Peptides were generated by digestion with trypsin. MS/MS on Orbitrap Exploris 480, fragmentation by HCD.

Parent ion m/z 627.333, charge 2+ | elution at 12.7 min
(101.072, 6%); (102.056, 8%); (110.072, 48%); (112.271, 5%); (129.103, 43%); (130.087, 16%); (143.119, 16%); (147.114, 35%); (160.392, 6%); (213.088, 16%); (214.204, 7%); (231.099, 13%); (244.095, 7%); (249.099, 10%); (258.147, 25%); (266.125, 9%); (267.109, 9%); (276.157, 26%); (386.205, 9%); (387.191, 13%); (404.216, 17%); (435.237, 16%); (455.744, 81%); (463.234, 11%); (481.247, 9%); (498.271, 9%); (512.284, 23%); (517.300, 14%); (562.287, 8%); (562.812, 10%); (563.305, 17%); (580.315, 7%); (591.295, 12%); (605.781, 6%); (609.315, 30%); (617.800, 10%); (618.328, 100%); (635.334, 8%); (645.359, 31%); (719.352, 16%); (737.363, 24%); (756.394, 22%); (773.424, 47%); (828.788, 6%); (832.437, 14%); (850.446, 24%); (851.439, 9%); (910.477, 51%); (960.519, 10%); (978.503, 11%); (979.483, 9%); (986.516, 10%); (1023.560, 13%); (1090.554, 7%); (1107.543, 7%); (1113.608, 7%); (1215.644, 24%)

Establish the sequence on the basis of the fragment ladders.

The precursor ion at m/z 627.333 carries charge 2+, so its neutral mass is 1252.651 Da.

y ladder from the C-terminus, baseline water + proton = 19.018:
y1 147.114: +128.096 = K
y2 276.157: +129.043 = E
y3 404.216: +128.059 = Q
y4 517.300: +113.084 = L/I
y5 645.359: +128.059 = Q
y6 773.424: +128.065 = Q
y7 910.477: +137.053 = H
y8 1023.560: +113.083 = L/I
Beyond the last y ion, up to the whole peptide (MH+): 230.10 = tentatively E + T, or M + V, order unknown

b ions, from the N-terminus, starting at a proton (1.007):
b2 231.099: +230.092 = tentatively E + T, or M + V, order unknown
b4 481.247: +250.148 = tentatively H + L/I, order unknown
b6 737.363: +256.116 = perhaps Q + Q
b7 850.446: +113.083 = L/I
b8 978.503: +128.057 = Q
b9 1107.543: +129.040 = E
Delta (MH+ - H2O - last b): 128.11 = K

What the steps support is [gap 230.092]LHQQLQEK; they leave the rest open. Each L may be isoleucine.

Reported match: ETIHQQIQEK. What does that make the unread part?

230.092: ET, 230.090 by calculation
Calculated mass 1252.641 Da; observed 1252.651 Da.

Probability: 0.99
Assigned peaks:
101.072 → Imm-Q
102.056 → a1
110.072 → Imm-H
129.103 → y1-H2O
130.087 → y1-NH3
147.114 → y1
213.088 → b2-H2O
231.099 → b2
258.147 → y2-H2O
266.125 → int HQ
276.157 → y2
386.205 → y3-H2O
387.191 → y3-NH3
404.216 → y3
455.744 → y7++
463.234 → b4-H2O
481.247 → b4
498.271 → int QQIQ
512.284 → y8++
517.300 → y4
562.812 → y9++
591.295 → b5-H2O
618.328 → p-H2O++
645.359 → y5
719.352 → b6-H2O
737.363 → b6
756.394 → y6-NH3
773.424 → y6
832.437 → b7-H2O
850.446 → b7
910.477 → y7
978.503 → b8
1023.560 → y8
1107.543 → b9